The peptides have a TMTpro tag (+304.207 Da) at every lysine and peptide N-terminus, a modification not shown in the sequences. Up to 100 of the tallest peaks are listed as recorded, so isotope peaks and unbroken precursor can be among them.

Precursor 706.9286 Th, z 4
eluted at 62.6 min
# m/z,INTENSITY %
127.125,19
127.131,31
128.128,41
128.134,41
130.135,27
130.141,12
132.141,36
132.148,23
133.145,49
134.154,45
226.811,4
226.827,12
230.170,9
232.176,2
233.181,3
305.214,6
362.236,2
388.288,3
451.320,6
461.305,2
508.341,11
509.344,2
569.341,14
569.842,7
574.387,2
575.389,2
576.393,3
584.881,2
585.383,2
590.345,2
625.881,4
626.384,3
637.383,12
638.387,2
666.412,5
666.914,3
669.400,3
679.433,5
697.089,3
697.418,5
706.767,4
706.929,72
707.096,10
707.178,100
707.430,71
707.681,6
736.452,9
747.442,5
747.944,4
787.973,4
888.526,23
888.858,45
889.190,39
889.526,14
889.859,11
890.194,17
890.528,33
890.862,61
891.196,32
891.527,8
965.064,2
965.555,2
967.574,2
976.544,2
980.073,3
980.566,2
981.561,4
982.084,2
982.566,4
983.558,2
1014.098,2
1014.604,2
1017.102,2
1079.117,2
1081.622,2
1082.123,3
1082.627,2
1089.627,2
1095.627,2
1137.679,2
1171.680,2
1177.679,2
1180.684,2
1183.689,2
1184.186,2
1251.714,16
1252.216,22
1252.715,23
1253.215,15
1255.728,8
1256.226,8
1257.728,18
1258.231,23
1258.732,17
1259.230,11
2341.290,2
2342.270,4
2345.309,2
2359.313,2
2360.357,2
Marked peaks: reporter ion at 127.125 | reporter ion at 127.131 | reporter ion at 128.128 | reporter ion at 128.134 | reporter ion at 130.135 | reporter ion at 130.141 | reporter ion at 132.141 | reporter ion at 132.148 | reporter ion at 133.145 | reporter ion at 134.154 | whole tag at 305.214 | b(1) at 362.236 | y(1) at 451.320 | b(2) at 461.305 | y(2) at 508.341 | y(2) isotope at 509.344 | b(5)++ at 569.341 | b(5)++ isotope at 569.842 | y(5)++ at 584.881 | y(5)++ isotope at 585.383 | b(3) at 590.345 | b(6)++ at 625.881 | b(6)++ isotope at 626.384 | y(3) at 637.383 | y(3) isotope at 638.387 | y(6)++ at 666.412 | y(6)++ isotope at 666.914 | b(7)++ at 669.400 | b(11)+++ at 697.089 | b(11)+++ isotope at 697.418 | parent++++ at 706.929 | parent++++ isotope at 707.178 | parent++++ 2nd isotope at 707.430 | parent++++ 3rd isotope at 707.681 | y(4) at 736.452 | b(9)++ at 747.442 | b(9)++ isotope at 747.944 | y(9)++ at 787.973 | b(5) at 1137.679
Rank 1: GVEKDISGVYKVEGK
Confidence: 0.99
Precursor mass error: +0.0 ppm
Share of listed intensity explained: 55%
Cleavages seen: 12 of 14
Species: Bdellovibrio bacteriovorus
Residues whose order the peaks leave open: K4-D5, G8-V9

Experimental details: Organism of origin: Bdellovibrio bacteriovorus HD100. Sample conditions: strain: HD100 and K-12 MG1655; material: cell pellet; genotype: wild type; medium: Ca/HEPES buffer. The peptides result from digestion with trypsin. Mass spectrometer used: Orbitrap Fusion Lumos.